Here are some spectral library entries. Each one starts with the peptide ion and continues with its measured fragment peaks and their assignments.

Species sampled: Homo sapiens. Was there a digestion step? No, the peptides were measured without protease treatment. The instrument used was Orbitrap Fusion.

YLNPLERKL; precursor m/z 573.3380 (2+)
m=1145.673 h=1.000 <parent>
m=755.482 h=0.191 <y6>
m=869.527 h=0.133 <y7>
m=86.097 h=0.099 <imm. L/I>
m=136.077 h=0.090 <imm. Y>
m=943.497 h=0.063
m=1056.581 h=0.062
m=249.162 h=0.054 <a2>
m=84.081 h=0.053 <imm. K-NH3>
m=129.103 h=0.045
m=187.145 h=0.037
m=173.487 h=0.034
m=588.256 h=0.032
m=559.328 h=0.029
m=931.497 h=0.027
m=277.157 h=0.026 <b2>
m=784.460 h=0.025
m=1029.493 h=0.021
m=466.251 h=0.021
m=84.044 h=0.019 <imm. E-H2O>
m=658.426 h=0.019 <y5>
m=852.498 h=0.018 <y7-NH3>
m=215.140 h=0.016
m=203.140 h=0.015
m=391.204 h=0.015 <b3>
m=564.789 h=0.015
m=875.428 h=0.014
m=416.301 h=0.013 <y3>
m=343.199 h=0.013
m=559.230 h=0.013
m=110.072 h=0.012
m=325.189 h=0.012 <internal LNP>
m=120.081 h=0.012
m=564.712 h=0.012
m=244.130 h=0.012
m=183.150 h=0.012
m=982.613 h=0.011 <y8>
m=729.362 h=0.011
m=342.132 h=0.011
m=876.442 h=0.011
Confidence: 0.99